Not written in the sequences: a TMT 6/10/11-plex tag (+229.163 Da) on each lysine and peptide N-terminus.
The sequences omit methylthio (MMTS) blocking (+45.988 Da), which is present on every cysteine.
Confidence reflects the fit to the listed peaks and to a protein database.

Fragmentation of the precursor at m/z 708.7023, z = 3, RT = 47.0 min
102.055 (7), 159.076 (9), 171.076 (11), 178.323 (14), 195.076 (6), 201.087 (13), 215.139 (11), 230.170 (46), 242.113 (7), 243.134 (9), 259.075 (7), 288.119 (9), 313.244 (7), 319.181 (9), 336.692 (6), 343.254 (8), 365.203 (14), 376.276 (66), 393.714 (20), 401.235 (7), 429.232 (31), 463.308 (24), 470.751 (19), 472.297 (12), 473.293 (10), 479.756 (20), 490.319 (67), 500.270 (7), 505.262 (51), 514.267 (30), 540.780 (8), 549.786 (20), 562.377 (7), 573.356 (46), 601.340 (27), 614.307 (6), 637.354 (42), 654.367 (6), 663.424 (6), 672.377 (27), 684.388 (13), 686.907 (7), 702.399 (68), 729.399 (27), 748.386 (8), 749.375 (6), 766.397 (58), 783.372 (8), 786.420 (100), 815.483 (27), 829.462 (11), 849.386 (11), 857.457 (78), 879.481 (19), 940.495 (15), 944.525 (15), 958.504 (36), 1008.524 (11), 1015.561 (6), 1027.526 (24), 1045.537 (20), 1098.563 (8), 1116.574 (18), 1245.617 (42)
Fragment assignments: 376.276: y1 | 490.319: y2 | 637.354: y3 | 319.181: y3^2 | 766.397: y4 | 879.481: y5 | 1008.524: y6 | 343.254: b1 | 472.297: b2 | 601.340: b3 | 672.377: b4 | 729.399: b5 | 786.420: b6 | 857.457: b7 | 958.504: b8 | 1045.537: b9 | 1116.574: b10 | 1245.617: b11 | 473.293: y2-17 | 573.356: y3-64 | 702.399: y4-64 | 748.386: y4-18 | 749.375: y4-17 | 815.483: y5-64 | 944.525: y6-64 | 1015.561: y7-64 | 654.367: b4-18 | 940.495: b8-18 | 1027.526: b9-18 | 1098.563: b10-18 | 829.462: a7 | 159.076: internal SA | 201.087: internal EA | 215.139: internal Q(+0.98)I-28 | 243.134: internal Q(+0.98)I | 288.119: internal SAQ(+0.98) | 102.055: E immonium | 230.170: tag ion
Putative peptide: LEEAGGATSAQ(+0.98)IEM(+15.99)NK 98%
Modified residues: deamidation on Q11 and oxidation on M14; Calculated mass: 2123.0822 Da; Explained intensity: 73%; Backbone bonds with an ion: 15 of 15; Residues the ladder does not order: none

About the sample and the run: Taxonomy: Mus musculus. Sample details: strain: C57BL/6J; material: quadriceps muscle; extract: TiO2 phosphopeptide enrichment (acetyl-lysine flow-through); sex: male; mixed groups: young, aged, aged + Corylin, pooled reference. The protein sample was treated with trypsin for digestion. These spectra were measured on Orbitrap Fusion Lumos.